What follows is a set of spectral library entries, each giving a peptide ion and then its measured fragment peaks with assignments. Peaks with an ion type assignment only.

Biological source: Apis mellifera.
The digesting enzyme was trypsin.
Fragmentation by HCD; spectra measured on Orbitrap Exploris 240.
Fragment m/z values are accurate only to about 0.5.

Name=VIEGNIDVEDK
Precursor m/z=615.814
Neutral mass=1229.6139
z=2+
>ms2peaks
(129.16 15) "y_1-H2O+"
(147.20 13) "y_1+"
(185.24 100) "a_2+"
(213.19 33) "b_2+"
(262.22 16) "y_2+"
(314.32 12) "a_3+"
(371.31 8) "a_4+"
(373.27 16) "y_3-H2O+"
(391.20 14) "y_3+"
(490.20 16) "y_4+"
(605.31 12) "y_5+"
(889.46 6) "y_8+"
(1001.53 8) "y_9-NH3+"
How sure: very strong

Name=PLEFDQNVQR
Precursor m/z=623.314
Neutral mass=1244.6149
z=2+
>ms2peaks
(120.22 7) "imm(F)"
(157.16 3) "y_1-H2O+"
(175.20 15) "y_1+"
(183.22 100) "a_2+"
(211.19 35) "b_2+"
(286.19 6) "y_2-NH3+"
(303.19 7) "y_2+"
(312.20 2) "a_3+"
(340.29 15) "b_3+"
(402.37 3) "y_3+"
(516.35 7) "y_4+"
(627.36 5) "y_5-NH3+"
(644.36 26) "y_5+"
(759.47 12) "y_6+"
(906.56 14) "y_7+"
(1018.56 6) "y_8-NH3+"
(1035.60 15) "y_8+"
(1148.64 4) "y_9+"
How sure: very strong

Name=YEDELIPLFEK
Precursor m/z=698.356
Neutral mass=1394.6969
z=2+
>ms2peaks
(120.16 33) "imm(F)"
(129.23 62) "y_1-H2O+"
(147.17 26) "y_1+"
(258.17 14) "y_2-H2O+"
(265.23 85) "a_2+"
(276.16 19) "y_2+"
(293.22 35) "b_2+"
(408.20 23) "b_3+"
(423.24 35) "y_3+"
(430.26 22) "y_7++"
(633.43 100) "y_5+"
(970.63 37) "y_8-H2O+"
How sure: very strong

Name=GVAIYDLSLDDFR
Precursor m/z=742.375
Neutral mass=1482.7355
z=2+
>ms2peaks
(129.19 41) "a_2+"
(136.17 18) "imm(Y)"
(157.12 83) "b_2+"
(175.21 13) "y_1+"
(211.20 3) "b_3-NH3+"
(228.22 100) "b_3+"
(305.22 6) "y_2-NH3+"
(313.28 10) "a_4+"
(322.24 90) "y_2+"
(341.26 7) "b_4+"
(420.22 3) "y_3-NH3+"
(437.29 20) "y_3+"
(438.25 4) "y_3+ iso1"
(535.24 2) "y_4-NH3+"
(552.29 7) "y_4+"
(553.30 2) "y_4+ iso1"
(665.41 10) "y_5+"
(666.41 3) "y_5+ iso1"
(752.42 32) "y_6+"
(753.43 10) "y_6+ iso1"
(848.45 2) "y_7-NH3+"
(865.56 43) "y_7+"
(866.56 16) "y_7+ iso1"
(962.46 2) "y_8-H2O+"
(980.54 36) "y_8+"
(981.55 18) "y_8+ iso1"
(1125.57 3) "y_9-H2O+"
(1143.65 64) "y_9+"
(1144.64 36) "y_9+ iso1"
(1256.71 9) "y_10+"
(1257.74 6) "y_10+ iso1"
(1327.79 6) "y_11+"
(1328.74 5) "y_11+ iso1"
How sure: very strong

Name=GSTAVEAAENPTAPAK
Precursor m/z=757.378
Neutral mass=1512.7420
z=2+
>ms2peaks
(129.11 11) "y_1-H2O+"
(147.18 25) "y_1+"
(200.23 12) "y_2-H2O+"
(201.15 19) "y_2-NH3+"
(218.32 12) "y_2+ or a_3+"
(228.14 49) "b_3-H2O+"
(246.25 9) "b_3+"
(299.24 50) "b_4-H2O+"
(315.34 100) "y_3+"
(317.14 30) "b_4+"
(386.31 38) "y_4+"
(388.24 13) "a_5+"
(470.33 9) "y_5-NH3+"
(487.34 10) "y_5+"
(584.38 44) "y_6+"
(698.38 13) "y_7+"
(898.49 9) "y_9+"
(969.57 14) "y_10+"
(1098.71 9) "y_11+"
How sure: very strong

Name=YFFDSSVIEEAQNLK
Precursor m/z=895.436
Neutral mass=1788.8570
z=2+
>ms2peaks
(147.15 13) "y_1+"
(243.17 18) "y_2-NH3+"
(260.18 9) "y_2+"
(283.22 100) "a_2+"
(311.23 42) "b_2+"
(374.29 22) "y_3+"
(485.28 15) "y_4-NH3+"
(502.33 15) "y_4+"
(556.30 9) "y_5-NH3+"
(573.36 30) "y_5+ or b_4+"
(702.50 14) "y_6+"
(831.44 19) "y_7+"
(832.52 11) "y_7+ iso1"
(944.51 18) "y_8+"
How sure: very strong